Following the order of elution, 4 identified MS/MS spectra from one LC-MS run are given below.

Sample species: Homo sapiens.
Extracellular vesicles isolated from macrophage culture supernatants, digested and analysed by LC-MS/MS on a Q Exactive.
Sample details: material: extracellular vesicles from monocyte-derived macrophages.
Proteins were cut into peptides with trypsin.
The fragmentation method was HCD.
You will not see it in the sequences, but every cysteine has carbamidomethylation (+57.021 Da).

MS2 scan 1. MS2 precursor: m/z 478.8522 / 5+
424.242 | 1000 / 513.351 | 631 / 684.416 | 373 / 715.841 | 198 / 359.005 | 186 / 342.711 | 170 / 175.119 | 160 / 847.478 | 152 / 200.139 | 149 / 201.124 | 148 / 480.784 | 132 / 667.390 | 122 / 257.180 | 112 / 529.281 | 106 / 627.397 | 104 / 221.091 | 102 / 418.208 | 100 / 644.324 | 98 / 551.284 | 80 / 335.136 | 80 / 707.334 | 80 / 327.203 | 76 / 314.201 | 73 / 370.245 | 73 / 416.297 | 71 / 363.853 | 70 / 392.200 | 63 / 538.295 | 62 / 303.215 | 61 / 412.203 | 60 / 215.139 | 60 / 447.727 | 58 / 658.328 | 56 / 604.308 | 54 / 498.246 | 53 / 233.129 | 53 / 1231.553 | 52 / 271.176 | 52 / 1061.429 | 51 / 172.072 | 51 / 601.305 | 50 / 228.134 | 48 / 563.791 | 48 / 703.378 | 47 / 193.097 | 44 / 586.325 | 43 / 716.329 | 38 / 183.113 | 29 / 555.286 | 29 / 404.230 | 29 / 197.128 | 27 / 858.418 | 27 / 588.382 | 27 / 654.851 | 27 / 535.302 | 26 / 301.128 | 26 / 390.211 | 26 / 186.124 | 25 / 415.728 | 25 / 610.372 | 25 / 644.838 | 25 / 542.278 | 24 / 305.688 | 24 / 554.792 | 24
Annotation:
175.119: y1 +R
303.215: y2 +K
416.297: y3 +I
513.351: y4 +P
257.180: y4 2+
627.397: y5 +N
314.201: y5 2+
684.416: y6 +G
342.711: y6 2+
847.478: y7 +Y
424.242: y7 2+
480.784: y8 2+ +I
538.295: y9 2+ +D
200.139: b2 +AK
271.176: b3 +A
370.245: b4 +V
586.325: b6 +SE
529.281: b10 2+
601.305: b12 2+ +SG
658.328: b13 2+ +N
715.841: b14 2+ +D
610.372: y5-NH3
305.688: y5-NH3 2+
667.390: y6-NH3
415.728: y7-NH3 2+
183.113: b2-NH3
563.791: b11-H2O 2+
707.334: b14-NH3 2+
172.072: int(GN)
193.097: int(YG-CO)
221.091: int(YG)
335.136: int(YGN)
Ranked matches: {"AKAVSEKEVDSGNDIYGNPIKR": 0.99}

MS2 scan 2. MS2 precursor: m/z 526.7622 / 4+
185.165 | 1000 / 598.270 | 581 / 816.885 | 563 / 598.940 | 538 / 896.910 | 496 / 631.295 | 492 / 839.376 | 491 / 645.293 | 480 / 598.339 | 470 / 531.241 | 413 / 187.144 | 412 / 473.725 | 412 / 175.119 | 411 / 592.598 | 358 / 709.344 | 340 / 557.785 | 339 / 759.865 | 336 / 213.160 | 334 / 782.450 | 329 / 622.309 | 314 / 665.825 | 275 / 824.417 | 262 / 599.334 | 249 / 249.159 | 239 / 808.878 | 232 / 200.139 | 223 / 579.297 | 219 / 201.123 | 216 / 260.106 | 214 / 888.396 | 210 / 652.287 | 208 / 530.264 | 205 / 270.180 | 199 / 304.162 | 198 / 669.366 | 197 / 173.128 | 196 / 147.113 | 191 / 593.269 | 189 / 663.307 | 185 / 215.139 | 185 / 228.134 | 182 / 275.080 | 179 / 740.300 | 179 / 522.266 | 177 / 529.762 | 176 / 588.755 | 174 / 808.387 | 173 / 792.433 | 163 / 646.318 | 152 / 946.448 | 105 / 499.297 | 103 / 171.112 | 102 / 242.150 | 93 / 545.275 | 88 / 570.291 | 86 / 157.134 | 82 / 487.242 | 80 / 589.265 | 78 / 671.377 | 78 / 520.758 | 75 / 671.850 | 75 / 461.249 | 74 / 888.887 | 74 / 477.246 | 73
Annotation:
175.119: y1 +R
304.162: y2 +E
946.448: y7
473.725: y7 2+
531.241: y8 2+ +N(deam)
588.755: y9 2+ +D
645.293: y10 2+ +L
709.344: y11 2+ +K
759.865: y12 2+ +T
816.885: y13 2+ +N
896.910: y14 2+ +C
598.270: y14 3+
631.295: y15 3+ +V
213.160: b2 +VI
888.396: y14-NH3 2+
185.165: a2
260.106: int(VC)
275.080: int(CN)
Ranked matches: {"VIVCNTKLDN(deam)NWGREER": 0.98}

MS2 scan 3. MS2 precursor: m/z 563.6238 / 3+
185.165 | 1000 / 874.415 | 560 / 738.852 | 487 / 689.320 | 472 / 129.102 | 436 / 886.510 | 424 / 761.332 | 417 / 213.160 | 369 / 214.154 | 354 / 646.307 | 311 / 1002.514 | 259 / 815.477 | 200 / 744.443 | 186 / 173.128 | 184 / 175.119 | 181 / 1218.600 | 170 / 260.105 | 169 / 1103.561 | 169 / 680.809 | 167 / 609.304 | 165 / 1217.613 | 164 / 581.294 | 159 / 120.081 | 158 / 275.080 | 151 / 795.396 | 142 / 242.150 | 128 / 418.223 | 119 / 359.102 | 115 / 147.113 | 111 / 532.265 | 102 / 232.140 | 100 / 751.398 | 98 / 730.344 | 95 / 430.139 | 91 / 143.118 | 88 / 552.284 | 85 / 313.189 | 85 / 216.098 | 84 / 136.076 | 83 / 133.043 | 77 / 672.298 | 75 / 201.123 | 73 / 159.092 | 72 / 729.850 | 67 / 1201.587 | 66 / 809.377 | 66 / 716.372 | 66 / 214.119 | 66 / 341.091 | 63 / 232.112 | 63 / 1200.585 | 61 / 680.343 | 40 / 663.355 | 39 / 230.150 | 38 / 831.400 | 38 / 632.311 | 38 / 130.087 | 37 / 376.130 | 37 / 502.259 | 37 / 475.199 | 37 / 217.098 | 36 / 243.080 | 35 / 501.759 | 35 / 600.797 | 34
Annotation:
175.119: y1 +R
232.140: y2 +G
418.223: y3 +W
532.265: y4 +N
646.307: y5 +N
761.332: y6 +D
874.415: y7 +L
1002.514: y8 +K
501.759: y8 2+
1103.561: y9 +T
552.284: y9 2+
1217.613: y10 +N
609.304: y10 2+
689.320: y11 2+ +C
738.852: y12 2+ +V
795.396: y13 2+ +I
213.160: b2 +VI
1200.585: y10-NH3
600.797: y10-NH3 2+
680.809: y11-NH3 2+
729.850: y12-H2O 2+
730.344: y12-NH3 2+
185.165: a2
216.098: int(NT)
230.150: int(TK)
232.112: int(VC-CO)
260.105: int(VC)
275.080: int(CN)
376.130: int(CNT)
475.199: int(VCNT)
133.043: imm(C(cam))
159.092: imm(W)
502.259: y8 2+ M+1
1201.587: y10-NH3 M+1
Ranked matches: {"VIVCNTKLDNNWGR": 0.99}

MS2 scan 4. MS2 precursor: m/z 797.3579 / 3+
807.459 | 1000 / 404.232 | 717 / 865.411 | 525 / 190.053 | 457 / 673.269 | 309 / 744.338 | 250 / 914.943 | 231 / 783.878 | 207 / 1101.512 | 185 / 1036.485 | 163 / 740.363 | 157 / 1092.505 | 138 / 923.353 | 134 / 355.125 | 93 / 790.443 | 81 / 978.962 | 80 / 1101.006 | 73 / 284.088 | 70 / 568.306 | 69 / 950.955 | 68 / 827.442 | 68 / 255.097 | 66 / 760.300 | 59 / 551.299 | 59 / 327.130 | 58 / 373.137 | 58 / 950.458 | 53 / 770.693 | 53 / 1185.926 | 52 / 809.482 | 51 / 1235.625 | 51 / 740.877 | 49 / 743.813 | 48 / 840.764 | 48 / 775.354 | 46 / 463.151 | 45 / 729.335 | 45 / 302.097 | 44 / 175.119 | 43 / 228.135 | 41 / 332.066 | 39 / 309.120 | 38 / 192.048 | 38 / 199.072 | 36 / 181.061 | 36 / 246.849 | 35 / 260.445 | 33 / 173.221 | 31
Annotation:
175.119: y1 +R
807.459: y8
404.232: y8 2+
740.363: y14 2+
783.878: y15 2+ +S
865.411: y16 2+ +Y
914.943: y17 2+ +V
950.458: y18 2+ +A
228.135: int(GAV)
673.269: int(PTTEED)
950.955: y18 2+ M+1
Ranked matches: {"(carb)-M(ox)ENGAVYSPTTEEDPGPARGPR": 0.90}